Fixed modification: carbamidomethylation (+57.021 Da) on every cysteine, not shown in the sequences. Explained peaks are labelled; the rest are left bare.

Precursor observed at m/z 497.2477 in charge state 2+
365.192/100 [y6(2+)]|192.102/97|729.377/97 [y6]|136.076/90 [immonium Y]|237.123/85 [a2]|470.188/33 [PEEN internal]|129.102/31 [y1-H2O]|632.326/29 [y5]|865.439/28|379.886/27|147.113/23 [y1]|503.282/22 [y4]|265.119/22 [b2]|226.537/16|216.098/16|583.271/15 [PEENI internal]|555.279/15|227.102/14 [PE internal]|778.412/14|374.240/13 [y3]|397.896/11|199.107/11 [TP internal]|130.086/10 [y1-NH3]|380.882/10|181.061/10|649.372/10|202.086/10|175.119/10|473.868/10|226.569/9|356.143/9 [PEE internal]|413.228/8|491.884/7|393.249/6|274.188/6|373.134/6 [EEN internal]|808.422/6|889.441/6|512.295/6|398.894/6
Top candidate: YTPEENIK (medium) or YTPEENLK (very low)
These differ only by I and L, which have the same mass.

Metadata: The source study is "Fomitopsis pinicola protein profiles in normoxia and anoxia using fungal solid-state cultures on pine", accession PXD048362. Species of origin: Fomitopsis pinicola. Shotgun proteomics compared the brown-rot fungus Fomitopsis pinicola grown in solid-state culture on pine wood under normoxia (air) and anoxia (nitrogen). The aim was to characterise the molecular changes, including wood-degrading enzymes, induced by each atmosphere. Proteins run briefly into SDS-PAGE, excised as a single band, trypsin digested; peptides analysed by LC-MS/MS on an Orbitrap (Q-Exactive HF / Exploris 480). Protease: trypsin. Instrument used: Orbitrap Exploris 480.